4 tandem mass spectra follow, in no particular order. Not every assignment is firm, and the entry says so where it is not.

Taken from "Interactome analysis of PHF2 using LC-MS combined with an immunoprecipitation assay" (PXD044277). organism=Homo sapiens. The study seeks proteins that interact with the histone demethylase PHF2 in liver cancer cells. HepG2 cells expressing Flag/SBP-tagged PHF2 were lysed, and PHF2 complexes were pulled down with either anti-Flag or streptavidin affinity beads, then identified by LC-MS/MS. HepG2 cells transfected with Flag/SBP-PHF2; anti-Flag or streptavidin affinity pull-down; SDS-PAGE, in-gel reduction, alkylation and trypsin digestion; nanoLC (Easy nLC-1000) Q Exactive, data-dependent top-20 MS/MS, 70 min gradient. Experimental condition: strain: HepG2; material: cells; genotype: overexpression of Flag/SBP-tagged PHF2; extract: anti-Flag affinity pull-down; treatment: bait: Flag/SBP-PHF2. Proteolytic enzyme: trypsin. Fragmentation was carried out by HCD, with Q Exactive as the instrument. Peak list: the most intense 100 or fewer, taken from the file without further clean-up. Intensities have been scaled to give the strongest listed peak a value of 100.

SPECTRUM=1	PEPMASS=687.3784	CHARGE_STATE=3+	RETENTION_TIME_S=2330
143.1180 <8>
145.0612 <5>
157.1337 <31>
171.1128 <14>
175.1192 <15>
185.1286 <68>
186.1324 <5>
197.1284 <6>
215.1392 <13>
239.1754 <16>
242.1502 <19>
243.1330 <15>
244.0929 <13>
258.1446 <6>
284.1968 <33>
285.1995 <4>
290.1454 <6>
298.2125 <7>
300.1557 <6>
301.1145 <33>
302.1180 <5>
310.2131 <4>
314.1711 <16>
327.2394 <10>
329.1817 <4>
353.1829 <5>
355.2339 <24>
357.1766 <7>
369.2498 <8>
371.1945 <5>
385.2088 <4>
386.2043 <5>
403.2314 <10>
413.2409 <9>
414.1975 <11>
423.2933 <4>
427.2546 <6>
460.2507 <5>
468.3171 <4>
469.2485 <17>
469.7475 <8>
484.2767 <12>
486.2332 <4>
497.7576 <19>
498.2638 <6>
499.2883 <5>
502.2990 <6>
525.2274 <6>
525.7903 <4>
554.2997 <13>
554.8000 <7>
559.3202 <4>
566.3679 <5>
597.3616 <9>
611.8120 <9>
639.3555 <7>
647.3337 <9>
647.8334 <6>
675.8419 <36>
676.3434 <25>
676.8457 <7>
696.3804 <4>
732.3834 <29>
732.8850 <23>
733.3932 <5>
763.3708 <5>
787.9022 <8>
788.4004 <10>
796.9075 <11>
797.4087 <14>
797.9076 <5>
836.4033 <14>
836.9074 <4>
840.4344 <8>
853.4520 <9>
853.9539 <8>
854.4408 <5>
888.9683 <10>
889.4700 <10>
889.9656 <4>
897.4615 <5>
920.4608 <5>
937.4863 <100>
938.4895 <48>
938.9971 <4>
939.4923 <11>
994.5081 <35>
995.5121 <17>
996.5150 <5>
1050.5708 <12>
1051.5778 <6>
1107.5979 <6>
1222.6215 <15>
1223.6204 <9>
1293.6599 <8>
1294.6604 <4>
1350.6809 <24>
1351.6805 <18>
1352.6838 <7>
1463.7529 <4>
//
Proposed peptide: IAVALEIGAD(cam)LPSNHVIDR 0.75
Measured neutral mass: 2059.113 Da
What each peak is:
175.1192 → y1
290.1454 → y2
403.2314 → y3
502.2990 → y4
639.3555 → y5
840.4344 → y7
937.4863 → y8
469.2485 → y8++
1050.5708 → y9
525.7903 → y9++
1222.6215 → y10
611.8120 → y10++
1293.6599 → y11
647.3337 → y11++
1350.6809 → y12
675.8419 → y12++
1463.7529 → y13
732.3834 → y13++
796.9075 → y14++
853.4520 → y15++
888.9683 → y16++
185.1286 → b2
284.1968 → b3
355.2339 → b4
468.3171 → b5
597.3616 → b6
386.2043 → y3-NH3
920.4608 → y8-NH3
787.9022 → y14-H2O++
788.4004 → y14-NH3++
157.1337 → a2
327.2394 → a4
143.1180 → internal AV-CO
171.1128 → internal AV
215.1392 → internal LE-CO
242.1502 → internal AVA
243.1330 → internal LE
244.0929 → internal AD(cam)
300.1557 → internal EIG
301.1145 → internal GAD(cam)
314.1711 → internal ALE
357.1766 → internal AD(cam)L
371.1945 → internal EIGA
413.2409 → internal VALE
414.1975 → internal IGAD(cam)
427.2546 → internal ALEI
186.1324 → b2 isotope
285.1995 → b3 isotope
302.1180 → internal GAD(cam) isotope
469.7475 → y8++ isotope
647.8334 → y11++ isotope
676.3434 → y12++ isotope
676.8457 → y12++ 2nd isotope
732.8850 → y13++ isotope
733.3932 → y13++ 2nd isotope
797.4087 → y14++ isotope
797.9076 → y14++ 2nd isotope
853.9539 → y15++ isotope
889.4700 → y16++ isotope
889.9656 → y16++ 2nd isotope
938.4895 → y8 isotope
939.4923 → y8 2nd isotope
1051.5778 → y9 isotope
1223.6204 → y10 isotope
1294.6604 → y11 isotope
1351.6805 → y12 isotope
1352.6838 → y12 2nd isotope

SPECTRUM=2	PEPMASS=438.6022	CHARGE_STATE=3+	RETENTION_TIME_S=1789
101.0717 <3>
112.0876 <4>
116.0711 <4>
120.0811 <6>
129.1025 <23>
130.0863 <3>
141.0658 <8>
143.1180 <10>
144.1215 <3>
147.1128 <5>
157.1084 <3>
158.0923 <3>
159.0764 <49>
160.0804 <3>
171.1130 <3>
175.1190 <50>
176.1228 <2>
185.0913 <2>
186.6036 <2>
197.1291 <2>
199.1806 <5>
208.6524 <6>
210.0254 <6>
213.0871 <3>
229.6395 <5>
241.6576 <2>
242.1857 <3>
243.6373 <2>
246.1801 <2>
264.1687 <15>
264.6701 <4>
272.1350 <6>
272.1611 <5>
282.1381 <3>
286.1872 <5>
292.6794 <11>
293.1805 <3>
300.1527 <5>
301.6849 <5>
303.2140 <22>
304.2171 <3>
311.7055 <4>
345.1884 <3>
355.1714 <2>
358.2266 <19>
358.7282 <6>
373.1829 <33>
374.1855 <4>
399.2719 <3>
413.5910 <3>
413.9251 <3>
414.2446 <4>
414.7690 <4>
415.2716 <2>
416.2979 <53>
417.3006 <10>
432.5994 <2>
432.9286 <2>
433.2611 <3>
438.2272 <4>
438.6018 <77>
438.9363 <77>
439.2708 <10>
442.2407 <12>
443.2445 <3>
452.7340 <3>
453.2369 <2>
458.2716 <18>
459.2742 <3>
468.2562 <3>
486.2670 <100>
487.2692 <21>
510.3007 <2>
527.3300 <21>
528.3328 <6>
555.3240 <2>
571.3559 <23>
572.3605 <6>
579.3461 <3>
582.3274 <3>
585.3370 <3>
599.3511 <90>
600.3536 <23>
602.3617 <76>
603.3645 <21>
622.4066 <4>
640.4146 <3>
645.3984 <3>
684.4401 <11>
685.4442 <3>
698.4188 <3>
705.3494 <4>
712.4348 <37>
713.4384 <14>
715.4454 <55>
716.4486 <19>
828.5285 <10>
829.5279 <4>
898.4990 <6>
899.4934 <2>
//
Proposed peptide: unidentified
Measured neutral mass: 1312.785 Da

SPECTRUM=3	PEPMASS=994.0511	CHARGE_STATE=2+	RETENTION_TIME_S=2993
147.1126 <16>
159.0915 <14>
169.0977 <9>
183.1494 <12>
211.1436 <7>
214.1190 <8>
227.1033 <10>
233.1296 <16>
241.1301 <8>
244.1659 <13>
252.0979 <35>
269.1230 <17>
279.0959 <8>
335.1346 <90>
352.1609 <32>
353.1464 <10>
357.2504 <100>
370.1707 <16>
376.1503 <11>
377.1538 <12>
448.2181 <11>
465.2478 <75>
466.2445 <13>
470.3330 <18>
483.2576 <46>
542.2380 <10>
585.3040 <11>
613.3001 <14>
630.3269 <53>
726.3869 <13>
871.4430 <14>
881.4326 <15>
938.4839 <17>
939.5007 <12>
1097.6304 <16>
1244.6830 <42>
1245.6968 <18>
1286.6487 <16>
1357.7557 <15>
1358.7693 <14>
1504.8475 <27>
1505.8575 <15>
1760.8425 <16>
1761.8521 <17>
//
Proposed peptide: (cam)-NPTLFIFAENDVVIPLK 0.40
Measured neutral mass: 1986.088 Da
What each peak is:
147.1126 → y1
357.2504 → y3
470.3330 → y4
1097.6304 → y10
1244.6830 → y11
1357.7557 → y12
1504.8475 → y13
269.1230 → b2
370.1707 → b3
483.2576 → b4
630.3269 → b5
252.0979 → b2-NH3
352.1609 → b3-H2O
353.1464 → b3-NH3
465.2478 → b4-H2O
613.3001 → b5-NH3
726.3869 → b6-NH3
241.1301 → a2
183.1494 → internal IP-CO
211.1436 → internal IP
1245.6968 → y11 isotope
1358.7693 → y12 isotope
1505.8575 → y13 isotope

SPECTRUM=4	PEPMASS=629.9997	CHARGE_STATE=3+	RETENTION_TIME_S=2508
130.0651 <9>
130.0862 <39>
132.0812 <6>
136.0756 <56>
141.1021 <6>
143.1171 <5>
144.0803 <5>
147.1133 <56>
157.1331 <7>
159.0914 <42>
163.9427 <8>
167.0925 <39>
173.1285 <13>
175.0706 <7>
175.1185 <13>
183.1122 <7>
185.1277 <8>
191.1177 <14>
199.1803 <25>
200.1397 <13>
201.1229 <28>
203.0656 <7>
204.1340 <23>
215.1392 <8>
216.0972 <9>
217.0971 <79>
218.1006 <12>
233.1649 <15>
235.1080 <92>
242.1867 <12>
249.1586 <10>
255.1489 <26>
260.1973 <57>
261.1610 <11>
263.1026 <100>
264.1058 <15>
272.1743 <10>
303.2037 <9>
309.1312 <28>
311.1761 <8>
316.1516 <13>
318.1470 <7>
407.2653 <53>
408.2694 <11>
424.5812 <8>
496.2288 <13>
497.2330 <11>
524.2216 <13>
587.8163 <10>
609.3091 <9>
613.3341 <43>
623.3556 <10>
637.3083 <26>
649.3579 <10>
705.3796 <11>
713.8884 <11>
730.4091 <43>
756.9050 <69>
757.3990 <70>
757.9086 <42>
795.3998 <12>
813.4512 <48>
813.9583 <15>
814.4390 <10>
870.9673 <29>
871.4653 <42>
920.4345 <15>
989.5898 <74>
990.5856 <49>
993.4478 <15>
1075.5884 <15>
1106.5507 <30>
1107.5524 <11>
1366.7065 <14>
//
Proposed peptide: FDLSQNH(cam)PLGMAIFLK 0.70
Measured neutral mass: 1886.977 Da
What each peak is:
147.1133 → y1
260.1973 → y2
407.2653 → y3
204.1340 → y3++
989.5898 → y9
649.3579 → y11++
756.9050 → y13++
813.4512 → y14++
870.9673 → y15++
263.1026 → b2
130.0862 → y1-NH3
242.1867 → y2-H2O
235.1080 → a2
157.1331 → internal AI-CO
173.1285 → internal LS-CO
183.1122 → internal LS-H2O
185.1277 → internal AI
201.1229 → internal LS
216.0972 → internal SQ
233.1649 → internal IF-CO
261.1610 → internal IF
309.1312 → internal NH(cam)
316.1516 → internal DLS
524.2216 → internal SQNH(cam)
264.1058 → b2 isotope
408.2694 → y3 isotope
813.9583 → y14++ isotope
871.4653 → y15++ isotope
990.5856 → y9 isotope